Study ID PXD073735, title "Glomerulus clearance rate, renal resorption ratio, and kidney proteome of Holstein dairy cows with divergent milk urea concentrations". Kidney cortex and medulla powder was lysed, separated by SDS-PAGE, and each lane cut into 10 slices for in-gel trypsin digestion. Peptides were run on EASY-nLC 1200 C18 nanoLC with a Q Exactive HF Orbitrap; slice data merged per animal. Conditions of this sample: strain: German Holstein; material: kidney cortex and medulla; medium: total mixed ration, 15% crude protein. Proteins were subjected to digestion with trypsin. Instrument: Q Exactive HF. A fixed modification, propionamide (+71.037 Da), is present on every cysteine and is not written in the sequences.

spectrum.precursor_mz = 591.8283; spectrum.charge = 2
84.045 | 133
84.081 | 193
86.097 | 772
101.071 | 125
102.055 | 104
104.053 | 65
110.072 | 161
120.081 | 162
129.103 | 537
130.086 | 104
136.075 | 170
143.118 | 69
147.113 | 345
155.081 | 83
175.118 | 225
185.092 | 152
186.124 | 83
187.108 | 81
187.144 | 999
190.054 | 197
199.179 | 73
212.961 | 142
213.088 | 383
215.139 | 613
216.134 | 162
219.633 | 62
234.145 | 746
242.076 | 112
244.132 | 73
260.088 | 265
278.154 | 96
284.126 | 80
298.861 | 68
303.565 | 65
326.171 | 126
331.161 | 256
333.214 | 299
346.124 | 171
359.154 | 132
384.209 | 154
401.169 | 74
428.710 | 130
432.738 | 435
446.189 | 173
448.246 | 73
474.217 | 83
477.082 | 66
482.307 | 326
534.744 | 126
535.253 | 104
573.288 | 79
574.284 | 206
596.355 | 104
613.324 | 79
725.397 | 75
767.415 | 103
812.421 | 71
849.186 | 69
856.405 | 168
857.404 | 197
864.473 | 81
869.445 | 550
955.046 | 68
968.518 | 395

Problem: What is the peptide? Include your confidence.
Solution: TLVGSENPPLR
Posterior probability: 0.99

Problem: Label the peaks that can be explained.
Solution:
- 84.045: immonium E-H2O
- 86.097: immonium L/I
- 102.055: immonium E
- 175.118: y1+
- 187.144: a2+
- 215.139: b2+
- 482.307: y4+
- 596.355: y5+
- 725.397: y6+
- 812.421: y7+
- 869.445: y8+
- 968.518: y9+